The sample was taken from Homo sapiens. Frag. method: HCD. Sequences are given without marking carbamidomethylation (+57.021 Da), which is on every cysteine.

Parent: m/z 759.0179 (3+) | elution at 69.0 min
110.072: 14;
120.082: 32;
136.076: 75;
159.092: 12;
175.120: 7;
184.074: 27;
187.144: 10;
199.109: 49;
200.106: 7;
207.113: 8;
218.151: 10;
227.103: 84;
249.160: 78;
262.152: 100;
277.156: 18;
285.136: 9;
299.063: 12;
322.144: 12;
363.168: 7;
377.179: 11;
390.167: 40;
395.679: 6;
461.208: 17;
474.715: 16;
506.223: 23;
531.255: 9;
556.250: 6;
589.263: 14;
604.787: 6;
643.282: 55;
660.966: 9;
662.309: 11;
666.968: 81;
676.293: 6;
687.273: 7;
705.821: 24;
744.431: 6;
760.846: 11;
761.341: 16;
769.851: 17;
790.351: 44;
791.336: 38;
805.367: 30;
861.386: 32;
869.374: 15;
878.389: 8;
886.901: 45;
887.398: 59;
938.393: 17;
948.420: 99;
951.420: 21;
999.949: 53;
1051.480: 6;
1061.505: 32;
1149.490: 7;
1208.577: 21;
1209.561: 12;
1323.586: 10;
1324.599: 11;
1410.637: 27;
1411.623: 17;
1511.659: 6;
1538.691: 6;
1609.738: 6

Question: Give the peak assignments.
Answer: {"175.120": "y1 +R", "262.152": "y2 +S", "377.179": "y3 +D", "506.223": "y4 +E", "643.282": "y5 +H", "322.144": "y5^2", "790.351": "y6 +F", "395.679": "y6^2", "861.386": "y7 +A", "948.420": "y8 +S", "474.715": "y8^2", "1061.505": "y9 +I", "531.255": "y9^2", "1208.577": "y10 +F", "604.787": "y10^2", "662.309": "y11^2 +D", "1410.637": "y12 +S", "705.821": "y12^2", "1538.691": "y13 +Q", "769.851": "y13^2", "1609.738": "y14 +A", "805.367": "y14^2", "886.901": "y15^2 +Y", "951.420": "y16^2 +E", "999.949": "y17^2 +P", "666.968": "y17^3", "277.156": "b2 +LY", "760.846": "y13-H2O^2", "761.341": "y13-NH3^2", "878.389": "y15-NH3^2", "249.160": "a2", "199.109": "int. PE-CO", "200.106": "int. AQ", "227.103": "int. PE", "285.136": "int. FH", "363.168": "int. YAQ", "390.167": "int. YPE", "461.208": "int. PEYA", "589.263": "int. PEYAQ", "676.293": "int. PEYAQS", "110.072": "H immonium", "120.082": "F immonium", "136.076": "Y immonium", "887.398": "y15^2 M+1"}

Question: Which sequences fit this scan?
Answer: LYPEYAQSDFISAFHEDSR (0.99)